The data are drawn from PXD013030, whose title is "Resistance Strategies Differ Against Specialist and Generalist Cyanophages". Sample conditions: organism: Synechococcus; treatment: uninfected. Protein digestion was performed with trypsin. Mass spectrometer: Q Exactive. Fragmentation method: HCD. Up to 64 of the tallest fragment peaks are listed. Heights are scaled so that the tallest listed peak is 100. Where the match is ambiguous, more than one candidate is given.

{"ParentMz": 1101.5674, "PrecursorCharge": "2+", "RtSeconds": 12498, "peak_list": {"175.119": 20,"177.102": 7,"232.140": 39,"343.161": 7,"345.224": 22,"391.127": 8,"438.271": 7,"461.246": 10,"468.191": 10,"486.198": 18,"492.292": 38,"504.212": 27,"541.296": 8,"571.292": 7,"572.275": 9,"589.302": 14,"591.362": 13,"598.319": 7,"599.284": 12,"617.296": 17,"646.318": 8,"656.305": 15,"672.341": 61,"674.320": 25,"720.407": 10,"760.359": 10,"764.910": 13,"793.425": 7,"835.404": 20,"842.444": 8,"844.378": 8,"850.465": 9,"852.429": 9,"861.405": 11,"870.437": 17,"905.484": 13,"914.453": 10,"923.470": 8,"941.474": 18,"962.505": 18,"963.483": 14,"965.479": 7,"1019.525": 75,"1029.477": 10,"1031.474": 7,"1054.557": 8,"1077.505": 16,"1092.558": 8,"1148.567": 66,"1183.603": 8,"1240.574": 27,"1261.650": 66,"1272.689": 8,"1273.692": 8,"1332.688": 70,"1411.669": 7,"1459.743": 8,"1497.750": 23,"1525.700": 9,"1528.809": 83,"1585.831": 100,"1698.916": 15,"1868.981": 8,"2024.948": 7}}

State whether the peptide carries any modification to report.
No, nothing to report.

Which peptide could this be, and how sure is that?
1. LGMSDLGPVALEGGGQEVFLGR [confident]

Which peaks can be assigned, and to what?
175.119 y1; 232.140 y2; 345.224 y3; 391.127 int(GMSD); 486.198 b5-H2O; 492.292 y4; 504.212 b5; 589.302 a6; 591.362 y5; 599.284 b6-H2O; 617.296 b6; 646.318 a7; 656.305 b7-H2O; 674.320 b7; 720.407 y6; 764.910 y15 2+; 793.425 y16 2+; 842.444 a9; 852.429 b9-H2O; 870.437 b9; 905.484 y8; 923.470 b10-H2O; 941.474 b10; 962.505 y9; 1019.525 y10; 1054.557 b11; 1092.558 p-H2O 2+; 1148.567 y11; 1183.603 b12; 1261.650 y12; 1332.688 y13; 1528.809 y15; 1585.831 y16; 1698.916 y17

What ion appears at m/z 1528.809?
The peak at m/z 1528.809 is assigned to y15, which represents the last 15 residues (PVALEGGGQEVFLGR), charge 1+.